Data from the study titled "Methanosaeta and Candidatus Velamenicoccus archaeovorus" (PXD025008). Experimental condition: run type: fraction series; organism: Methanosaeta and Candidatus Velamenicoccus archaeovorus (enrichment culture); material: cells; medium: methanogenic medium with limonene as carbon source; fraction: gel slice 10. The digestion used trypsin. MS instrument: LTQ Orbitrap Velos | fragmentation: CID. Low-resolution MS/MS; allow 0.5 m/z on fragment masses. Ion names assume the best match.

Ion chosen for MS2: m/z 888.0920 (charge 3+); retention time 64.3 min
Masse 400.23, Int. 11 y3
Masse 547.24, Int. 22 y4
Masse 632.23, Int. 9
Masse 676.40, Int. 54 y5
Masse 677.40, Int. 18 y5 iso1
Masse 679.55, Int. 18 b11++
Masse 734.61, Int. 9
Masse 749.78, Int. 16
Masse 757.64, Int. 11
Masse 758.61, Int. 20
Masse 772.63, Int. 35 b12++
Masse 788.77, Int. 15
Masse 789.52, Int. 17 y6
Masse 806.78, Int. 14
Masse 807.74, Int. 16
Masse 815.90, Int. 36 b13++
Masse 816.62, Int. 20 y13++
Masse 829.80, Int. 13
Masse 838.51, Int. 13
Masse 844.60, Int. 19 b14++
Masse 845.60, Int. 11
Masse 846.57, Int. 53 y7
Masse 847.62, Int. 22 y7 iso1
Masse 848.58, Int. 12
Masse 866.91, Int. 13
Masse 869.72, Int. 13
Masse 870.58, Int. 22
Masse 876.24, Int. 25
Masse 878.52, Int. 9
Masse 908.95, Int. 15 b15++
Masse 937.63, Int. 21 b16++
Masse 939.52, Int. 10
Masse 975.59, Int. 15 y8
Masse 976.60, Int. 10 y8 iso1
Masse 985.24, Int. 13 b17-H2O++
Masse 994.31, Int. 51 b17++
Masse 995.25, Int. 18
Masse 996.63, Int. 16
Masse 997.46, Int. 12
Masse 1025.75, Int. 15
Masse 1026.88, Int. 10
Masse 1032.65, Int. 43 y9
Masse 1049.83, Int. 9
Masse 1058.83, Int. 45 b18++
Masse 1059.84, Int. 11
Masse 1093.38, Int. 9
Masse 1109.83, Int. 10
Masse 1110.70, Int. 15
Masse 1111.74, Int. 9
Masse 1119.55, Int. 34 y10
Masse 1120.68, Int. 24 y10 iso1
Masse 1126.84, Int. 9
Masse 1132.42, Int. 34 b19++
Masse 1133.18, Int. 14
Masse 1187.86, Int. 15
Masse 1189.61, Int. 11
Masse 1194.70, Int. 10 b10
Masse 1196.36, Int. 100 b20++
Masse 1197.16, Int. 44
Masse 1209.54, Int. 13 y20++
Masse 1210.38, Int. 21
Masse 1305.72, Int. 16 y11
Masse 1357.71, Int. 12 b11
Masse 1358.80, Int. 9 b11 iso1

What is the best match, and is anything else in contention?
M(+15.99)PPIIKDYGYYWSGEGIEFQPR [99%]

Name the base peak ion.
Ion b20++ is the peak at m/z 1196.36: the first 20 residues (MPPIIKDYGYYWSGEGIEFQ), charge 2+.

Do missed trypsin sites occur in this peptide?
The sequence shows 1: after K6.